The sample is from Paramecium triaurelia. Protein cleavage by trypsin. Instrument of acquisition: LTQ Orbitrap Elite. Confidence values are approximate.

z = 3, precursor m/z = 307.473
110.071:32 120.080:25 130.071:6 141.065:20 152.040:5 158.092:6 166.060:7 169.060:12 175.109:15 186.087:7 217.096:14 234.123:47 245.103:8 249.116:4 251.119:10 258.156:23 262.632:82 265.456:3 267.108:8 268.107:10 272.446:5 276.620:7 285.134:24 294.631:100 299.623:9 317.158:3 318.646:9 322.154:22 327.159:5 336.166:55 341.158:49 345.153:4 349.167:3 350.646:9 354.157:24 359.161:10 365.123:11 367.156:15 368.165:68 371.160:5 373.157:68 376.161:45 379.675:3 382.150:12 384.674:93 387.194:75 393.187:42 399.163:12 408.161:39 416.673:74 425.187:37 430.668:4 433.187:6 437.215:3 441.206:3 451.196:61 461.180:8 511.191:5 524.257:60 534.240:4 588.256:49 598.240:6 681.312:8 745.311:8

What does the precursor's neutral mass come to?
Take the m/z, subtract 1.00728, multiply what remains by 3, and you get 919.397 Da.

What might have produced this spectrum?
ANFHEM(ox)R
Probability: 99%

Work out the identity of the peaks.
| m/z | ion |
|---|---|
| 110.071 | imm(H) |
| 120.080 | imm(F) |
| 158.092 | a2+ |
| 169.060 | b2-NH3+ |
| 186.087 | b2+ |
| 217.096 | y3-H2O++ |
| 258.156 | y2-CH4SO+ |
| 262.632 | y4-CH4SO++ |
| 294.631 | y4++ |
| 322.154 | y2+ |
| 336.166 | y5-CH4SO++ |
| 359.161 | y5-H2O++ |
| 368.165 | y5++ |
| 393.187 | y6-CH4SO++ |
| 416.673 | y6-NH3++ |
| 425.187 | y6++ |
| 433.187 | y3-H2O+ |
| 451.196 | y3+ |
| 524.257 | y4-CH4SO+ |
| 588.256 | y4+ |

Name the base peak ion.
Identity of m/z 294.631: y4++ - the last 4 residues (HEMR), charge 2+.